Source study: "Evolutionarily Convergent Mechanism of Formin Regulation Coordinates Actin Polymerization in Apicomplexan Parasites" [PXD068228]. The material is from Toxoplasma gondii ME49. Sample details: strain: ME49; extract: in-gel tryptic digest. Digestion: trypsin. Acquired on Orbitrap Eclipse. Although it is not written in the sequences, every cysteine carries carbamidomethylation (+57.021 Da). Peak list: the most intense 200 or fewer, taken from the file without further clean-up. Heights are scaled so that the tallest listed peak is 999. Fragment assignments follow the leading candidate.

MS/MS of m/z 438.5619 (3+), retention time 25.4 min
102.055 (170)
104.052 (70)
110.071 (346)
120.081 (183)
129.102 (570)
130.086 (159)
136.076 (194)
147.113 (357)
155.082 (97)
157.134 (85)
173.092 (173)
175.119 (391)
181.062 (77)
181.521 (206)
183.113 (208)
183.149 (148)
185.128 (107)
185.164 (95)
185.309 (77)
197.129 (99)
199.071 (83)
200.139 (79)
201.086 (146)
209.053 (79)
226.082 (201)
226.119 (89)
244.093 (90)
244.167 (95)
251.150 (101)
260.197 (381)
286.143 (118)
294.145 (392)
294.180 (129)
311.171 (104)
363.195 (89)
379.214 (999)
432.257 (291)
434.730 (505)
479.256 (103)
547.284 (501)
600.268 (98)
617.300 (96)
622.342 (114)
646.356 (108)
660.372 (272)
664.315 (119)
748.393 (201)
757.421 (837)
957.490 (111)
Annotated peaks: 102.06 is a1; 157.13 is internal IA-CO; 173.09 is internal AE-CO; 175.12 is y1; 185.13 is internal IA; 201.09 is internal AE; 226.08 is b2-H2O; 244.09 is b2; 379.21 is y6++; 432.26 is y3; 434.73 is y7-H2O++; 479.26 is y8++; 547.28 is y4; 660.37 is y5; 757.42 is y6
Best hit: ENIAEPLDKER
Estimated probability: 99%
Elemental formula: C55H92N16O21 | Precursor error: +1.2 ppm | Matched intensity: 47% | Backbone bonds with an ion: 7 of 10 | Species: Toxoplasma gondii